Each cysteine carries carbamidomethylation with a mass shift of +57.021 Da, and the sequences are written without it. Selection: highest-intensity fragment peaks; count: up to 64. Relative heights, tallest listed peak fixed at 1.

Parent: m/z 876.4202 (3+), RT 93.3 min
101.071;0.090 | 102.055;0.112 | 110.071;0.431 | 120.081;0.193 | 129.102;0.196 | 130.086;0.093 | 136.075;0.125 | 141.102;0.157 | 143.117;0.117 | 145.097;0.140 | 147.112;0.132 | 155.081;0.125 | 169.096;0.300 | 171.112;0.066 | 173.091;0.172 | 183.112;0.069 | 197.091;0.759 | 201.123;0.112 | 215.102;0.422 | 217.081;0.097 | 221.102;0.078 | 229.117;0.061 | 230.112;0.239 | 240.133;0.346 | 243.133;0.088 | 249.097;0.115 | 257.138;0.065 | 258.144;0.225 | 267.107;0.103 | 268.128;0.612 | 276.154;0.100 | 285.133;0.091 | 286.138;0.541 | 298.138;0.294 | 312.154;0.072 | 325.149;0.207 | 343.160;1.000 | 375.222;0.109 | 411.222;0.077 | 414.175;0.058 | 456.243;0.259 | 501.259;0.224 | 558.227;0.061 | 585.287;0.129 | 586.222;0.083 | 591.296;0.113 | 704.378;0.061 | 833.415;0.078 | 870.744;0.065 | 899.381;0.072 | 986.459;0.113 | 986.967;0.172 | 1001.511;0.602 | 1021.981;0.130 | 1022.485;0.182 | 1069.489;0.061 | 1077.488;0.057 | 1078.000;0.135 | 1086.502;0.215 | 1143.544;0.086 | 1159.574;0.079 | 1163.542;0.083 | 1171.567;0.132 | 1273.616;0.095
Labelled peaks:
147.112 → y1 +K
276.154 → y2 +E
375.222 → y3 +V
591.296 → y5 +SE
704.378 → y6 +L
833.415 → y7 +E
1001.511 → y9 +PA
501.259 → y9^2
1159.574 → y11 +GT
1273.616 → y12 +N
986.459 → y18^2
1021.981 → y19^2 +A
1086.502 → y20^2 +E
215.102 → b2 +(ac)-AT
286.138 → b3 +A
343.160 → b4 +G
456.243 → b5 +L
585.287 → b6 +E
129.102 → y1-18
130.086 → y1-17
1077.488 → y20-18^2
197.091 → b2-18
268.128 → b3-18
325.149 → b4-18
258.144 → a3
870.744 → parent-17^3
141.102 → int PA-28
143.117 → int GL-28
145.097 → int TA-28
155.081 → int TA-18
169.096 → int PA
171.112 → int GL
173.091 → int TA
183.112 → int LS-18
201.123 → int LS
217.081 → int SE
229.117 → int EV
230.112 → int TAG
243.133 → int LE
249.097 → int EH-18
257.138 → int HF-28
267.107 → int EH
285.133 → int HF
298.138 → int PAE
411.222 → int PAEL
414.175 → int EHF
102.055 → imm. E
110.071 → imm. H
120.081 → imm. F
986.967 → y18^2 13C
1022.485 → y19^2 13C
Matches:
#1 (ac)-ATAGLEAGDEHFINGTPAELSEVEK: 99%
Chemical formula: C113H175N29O43
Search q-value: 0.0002
From protein: Tumor protein D52 family protein (Bm3342, A0A4E9F2E1)
Protein's organism: Brugia malayi
Observed mass: 2626.239 Da

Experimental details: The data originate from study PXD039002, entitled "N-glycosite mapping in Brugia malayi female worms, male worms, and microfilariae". The material is from Brugia malayi. The sample: material: microfilariae; time: microfilariae; treatment: PNGase F deglycosylation in 18O water; extract: total tryptic peptides (no enrichment). Protease used: trypsin. Instrument and fragmentation method: Q Exactive, HCD.